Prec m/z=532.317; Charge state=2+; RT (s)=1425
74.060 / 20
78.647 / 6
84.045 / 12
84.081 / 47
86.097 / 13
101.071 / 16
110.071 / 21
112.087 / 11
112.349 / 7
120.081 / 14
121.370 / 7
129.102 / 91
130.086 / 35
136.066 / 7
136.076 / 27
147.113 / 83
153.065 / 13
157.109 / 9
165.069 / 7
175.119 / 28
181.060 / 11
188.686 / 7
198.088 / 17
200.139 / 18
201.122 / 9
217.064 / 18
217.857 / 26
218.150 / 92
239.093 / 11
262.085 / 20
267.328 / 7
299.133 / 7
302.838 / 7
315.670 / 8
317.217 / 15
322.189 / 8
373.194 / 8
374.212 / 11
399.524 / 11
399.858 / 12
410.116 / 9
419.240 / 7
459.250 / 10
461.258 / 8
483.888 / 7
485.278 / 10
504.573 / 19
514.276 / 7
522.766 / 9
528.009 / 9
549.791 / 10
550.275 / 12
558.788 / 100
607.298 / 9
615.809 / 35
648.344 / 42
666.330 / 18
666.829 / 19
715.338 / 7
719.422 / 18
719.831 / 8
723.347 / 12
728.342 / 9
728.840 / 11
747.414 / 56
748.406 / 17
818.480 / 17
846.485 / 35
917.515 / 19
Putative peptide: RQVTYVVAK, 99%
PTMs: none | Chemical formula: C48H82N14O13 | Theoretical neutral mass: 1062.6186 Da | Order not shown by the fragments: R1-T4
Peaks accounted for: y1 = 147.113, y2 = 218.150, y3 = 317.217, b4 = 485.278, b5 = 648.344, b6 = 747.414, b6(2+) = 374.212, b7 = 846.485, b8 = 917.515, y1-H2O = 129.102, y1-NH3 = 130.086, y2-H2O = 200.139, y2-NH3 = 201.122, b5-H2O(2+) = 315.670, a6 = 719.422, immonium T = 74.060, immonium Q-NH3 = 84.045, immonium K-NH3 = 84.081, immonium Q = 101.071, immonium R-NH3 = 112.087, immonium Y = 136.076

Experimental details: Taxonomy: Mus musculus. Recorded for this sample: strain: NRAS-mutated mouse melanoma cells; material: cultured melanoma cells; medium: HAM F-12 with 10% fetal bovine serum; extract: anti-ARAF immunoprecipitation, on-bead tryptic digest. Peptides were produced with trypsin as the protease. The instrument was Q Exactive HF-X, and the fragmentation method was HCD.